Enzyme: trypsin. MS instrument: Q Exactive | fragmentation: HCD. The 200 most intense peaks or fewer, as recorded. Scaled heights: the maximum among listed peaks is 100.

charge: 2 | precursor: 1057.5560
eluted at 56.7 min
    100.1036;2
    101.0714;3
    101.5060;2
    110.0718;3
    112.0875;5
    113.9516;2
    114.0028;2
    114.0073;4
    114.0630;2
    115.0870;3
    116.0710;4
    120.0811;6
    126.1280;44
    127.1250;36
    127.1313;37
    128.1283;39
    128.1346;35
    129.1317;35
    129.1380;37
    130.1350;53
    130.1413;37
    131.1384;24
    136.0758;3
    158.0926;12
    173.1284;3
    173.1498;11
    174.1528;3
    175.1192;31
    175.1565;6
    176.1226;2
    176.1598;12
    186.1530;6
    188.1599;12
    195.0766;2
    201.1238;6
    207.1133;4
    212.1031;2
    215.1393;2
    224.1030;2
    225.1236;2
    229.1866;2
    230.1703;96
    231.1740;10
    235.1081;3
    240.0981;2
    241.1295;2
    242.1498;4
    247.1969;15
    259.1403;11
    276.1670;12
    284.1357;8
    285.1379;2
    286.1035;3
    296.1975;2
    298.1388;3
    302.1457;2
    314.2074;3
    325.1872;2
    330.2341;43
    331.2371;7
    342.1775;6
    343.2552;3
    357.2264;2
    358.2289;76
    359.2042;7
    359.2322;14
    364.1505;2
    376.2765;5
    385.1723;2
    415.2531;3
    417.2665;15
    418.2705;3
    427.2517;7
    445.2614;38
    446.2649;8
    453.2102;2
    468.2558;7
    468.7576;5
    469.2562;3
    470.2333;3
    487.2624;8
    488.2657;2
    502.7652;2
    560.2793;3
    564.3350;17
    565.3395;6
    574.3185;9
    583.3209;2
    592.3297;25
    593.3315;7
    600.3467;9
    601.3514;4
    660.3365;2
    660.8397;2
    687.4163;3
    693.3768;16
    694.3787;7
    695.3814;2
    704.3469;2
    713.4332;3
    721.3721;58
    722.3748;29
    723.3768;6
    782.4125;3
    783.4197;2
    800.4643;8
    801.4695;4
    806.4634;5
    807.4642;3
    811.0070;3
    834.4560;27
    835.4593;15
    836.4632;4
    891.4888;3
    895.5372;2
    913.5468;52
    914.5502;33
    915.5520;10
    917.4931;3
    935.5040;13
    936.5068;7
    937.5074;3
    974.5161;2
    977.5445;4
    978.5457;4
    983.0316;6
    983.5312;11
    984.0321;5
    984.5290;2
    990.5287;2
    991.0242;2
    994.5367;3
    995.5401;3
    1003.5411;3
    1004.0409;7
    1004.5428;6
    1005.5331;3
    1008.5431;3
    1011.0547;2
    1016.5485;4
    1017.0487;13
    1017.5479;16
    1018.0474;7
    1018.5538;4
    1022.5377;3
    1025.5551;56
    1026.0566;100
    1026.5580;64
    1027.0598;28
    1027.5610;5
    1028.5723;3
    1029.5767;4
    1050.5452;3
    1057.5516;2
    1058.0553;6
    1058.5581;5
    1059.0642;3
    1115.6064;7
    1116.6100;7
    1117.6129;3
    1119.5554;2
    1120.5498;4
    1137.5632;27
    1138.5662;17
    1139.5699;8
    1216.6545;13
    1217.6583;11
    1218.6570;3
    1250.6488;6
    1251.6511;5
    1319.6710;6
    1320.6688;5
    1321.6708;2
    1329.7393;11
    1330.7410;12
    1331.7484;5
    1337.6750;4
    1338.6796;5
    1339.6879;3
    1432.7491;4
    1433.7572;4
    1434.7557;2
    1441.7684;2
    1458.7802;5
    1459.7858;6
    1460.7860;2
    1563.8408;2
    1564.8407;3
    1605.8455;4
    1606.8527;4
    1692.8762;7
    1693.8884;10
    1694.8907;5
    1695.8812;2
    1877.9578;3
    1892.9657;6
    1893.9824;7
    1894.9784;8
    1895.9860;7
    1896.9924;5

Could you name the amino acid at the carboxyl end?
It is arginine (R).

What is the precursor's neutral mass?
First m/z − 1.00728, then × 2: 2113.097 Da.

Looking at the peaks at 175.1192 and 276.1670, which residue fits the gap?
gap=101.0478; residue=threonine (T); residue mass=101.0477

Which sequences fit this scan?
[+229.1629]-QSFELTSDLSILQM[+15.9949]TR
Certainty: 0.99

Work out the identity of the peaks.
1026.0566 is parent-CH4SO^2 iso1 | 230.1703 is intact tag | 358.2289 is b1 | 1026.5580 is parent-CH4SO^2 iso2 | 721.3721 is b4 | 1025.5551 is parent-CH4SO^2 | 130.1350 is tag reporter | 913.5468 is y8-CH4SO | 126.1280 is tag reporter | 330.2341 is a1 | 128.1283 is tag reporter | 445.2614 is b2 | 130.1413 is tag reporter | 127.1313 is tag reporter | 129.1380 is tag reporter | 127.1250 is tag reporter | 128.1346 is tag reporter | 129.1317 is tag reporter | 914.5502 is y8-CH4SO iso1 | 175.1192 is y1 | 722.3748 is b4 iso1 | 1027.0598 is parent-CH4SO^2 iso3 | 1137.5632 is b8 | 834.4560 is b5 | 592.3297 is b3 | 131.1384 is tag reporter | 1138.5662 is b8 iso1 | 564.3350 is a3 | 693.3768 is a4 | 835.4593 is b5 iso1 | 417.2665 is a2 | 359.2322 is b1 iso1 | 935.5040 is b6 | 1216.6545 is y11-CH4SO | 276.1670 is y2 | 158.0926 is y1-NH3 | 1330.7410 is y12-CH4SO iso1 | 1329.7393 is y12-CH4SO | 1217.6583 is y11-CH4SO iso1 | 259.1403 is y2-NH3 | 231.1740 is intact tag iso1 | 915.5520 is y8-CH4SO iso2 | 1693.8884 is y15-CH4SO iso1 | 600.3467 is y5-CH4SO | 574.3185 is b3-H2O | 487.2624 is y4-CH4SO | 1139.5699 is b8 iso2 | 446.2649 is b2 iso1 | 800.4643 is y7-CH4SO | 1115.6064 is y10-CH4SO | 936.5068 is b6 iso1 | 427.2517 is b2-H2O | 1116.6100 is y10-CH4SO iso1 | 331.2371 is a1 iso1 | 694.3787 is a4 iso1 | 1692.8762 is y15-CH4SO | 359.2042 is y3-CH4SO | 593.3315 is b3 iso1 | 723.3768 is b4 iso2 | 120.0811 is imm F | 1319.6710 is b10-H2O | 201.1238 is int(LS) | 565.3395 is a3 iso1 | 1459.7858 is y13-CH4SO iso1 | 1250.6488 is b9 | 1694.8907 is y15-CH4SO iso2 | 1338.6796 is b10 iso1 | 1331.7484 is y12-CH4SO iso2 | 806.4634 is a5 | 1320.6688 is b10-H2O iso1 | 112.0875 is imm R-NH3 | 1458.7802 is y13-CH4SO | 1251.6511 is b9 iso1 | 242.1498 is int(LQ) | 836.4632 is b5 iso2 | 207.1133 is int(SF-CO) | 1433.7572 is b11-H2O iso1 | 1605.8455 is y14-CH4SO | 1432.7491 is b11-H2O | 1606.8527 is y14-CH4SO iso1 | 1337.6750 is b10 | 801.4695 is y7-CH4SO iso1 | 978.5457 is y8 iso1 | 977.5445 is y8 | 601.3514 is y5-CH4SO iso1 | 1029.5767 is y9-CH4SO iso1 | 1218.6570 is y11-CH4SO iso2 | 713.4332 is y6-CH4SO | 1564.8407 is b12 iso1 | 1022.5377 is b7 | 1028.5723 is y9-CH4SO | 1339.6879 is b10 iso2 | 807.4642 is a5 iso1 | 917.4931 is b6-H2O | 995.5401 is a7 iso1 | 101.0714 is imm Q | 1117.6129 is y10-CH4SO iso2 | 994.5367 is a7 | 314.2074 is int(LSI) | 173.1284 is int(LS-CO) | 418.2705 is a2 iso1 | 937.5074 is b6 iso2 | 235.1081 is int(SF) | 296.1975 is int(LSI-H2O) | 176.1226 is y1 iso1 | 364.1505 is int(SFE) | 1119.5554 is b8-H2O | 488.2657 is y4-CH4SO iso1 | 1563.8408 is b12 | 695.3814 is a4 iso2 | 1057.5516 is parent^2 | 1434.7557 is b11-H2O iso2 | 1321.6708 is b10-H2O iso2 | 704.3469 is b4-NH3 | 1460.7860 is y13-CH4SO iso2 | 215.1393 is int(LT) | 1695.8812 is y15-CH4SO iso3

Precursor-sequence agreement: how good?
The m/z should be 1057.5537 in theory, so the error is +2.2 ppm.

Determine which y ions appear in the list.
y1, y2 and y8.

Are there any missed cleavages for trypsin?
No site was missed.